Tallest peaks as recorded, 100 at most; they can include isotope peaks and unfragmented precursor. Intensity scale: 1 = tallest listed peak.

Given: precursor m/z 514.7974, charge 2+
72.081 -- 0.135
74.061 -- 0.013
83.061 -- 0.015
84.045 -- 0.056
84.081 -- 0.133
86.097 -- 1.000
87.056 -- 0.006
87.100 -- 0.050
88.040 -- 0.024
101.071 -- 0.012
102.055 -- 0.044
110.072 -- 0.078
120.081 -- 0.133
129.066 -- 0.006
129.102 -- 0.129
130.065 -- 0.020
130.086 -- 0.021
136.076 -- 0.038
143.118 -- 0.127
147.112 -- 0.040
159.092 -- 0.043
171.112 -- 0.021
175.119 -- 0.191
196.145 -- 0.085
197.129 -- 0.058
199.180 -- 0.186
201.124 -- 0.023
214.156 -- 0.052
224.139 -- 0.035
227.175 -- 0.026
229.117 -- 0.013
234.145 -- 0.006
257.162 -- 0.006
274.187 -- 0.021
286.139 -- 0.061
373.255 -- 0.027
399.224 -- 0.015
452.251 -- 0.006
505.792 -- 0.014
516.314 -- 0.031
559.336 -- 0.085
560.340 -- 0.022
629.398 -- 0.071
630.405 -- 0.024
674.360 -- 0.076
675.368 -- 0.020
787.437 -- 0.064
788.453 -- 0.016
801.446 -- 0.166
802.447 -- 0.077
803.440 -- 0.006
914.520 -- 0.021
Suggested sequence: QLLDWVVR
Assignment confidence: very high
Theoretical neutral mass: 1027.5815 Da; Precursor error: -1.2 ppm; Share of listed intensity explained: 54%; Residues the ladder does not order: Q1-L2
Ion assignments:
72.08 immonium V
84.05 immonium Q-NH3
86.10 immonium L/I
87.10 immonium L/I iso1
88.04 immonium D
101.07 a1
159.09 immonium W
175.12 y1
201.12 int. LD-CO
214.16 a2
224.14 b2-H2O
229.12 int. LD
257.16 y2-NH3
274.19 y2
373.26 y3
452.25 b4-H2O
505.79 parent-H2O^2
559.34 y4
560.34 y4 iso1
674.36 y5
675.37 y5 iso1
787.44 y6
Probably co-isolated: LLGDILLDR/2 at m/z 514.31, with b2 227.18, b4 399.22, y4 516.31, y5 629.40, y7 801.45

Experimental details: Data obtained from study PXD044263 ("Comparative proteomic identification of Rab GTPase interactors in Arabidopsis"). Sample organism: Arabidopsis thaliana. The sample: strain: Col-0; material: roots; treatment: naphthyl acetic acid; dose: 5 µM; time: 3 days after treatment (17 days growth); medium: 0.3x Murashige and Skoog, 1% sucrose, liquid; extract: anti-GFP co-immunoprecipitation of crosslinked microsomes. Proteins were cut into peptides with trypsin. What were the spectra measured on? Q Exactive.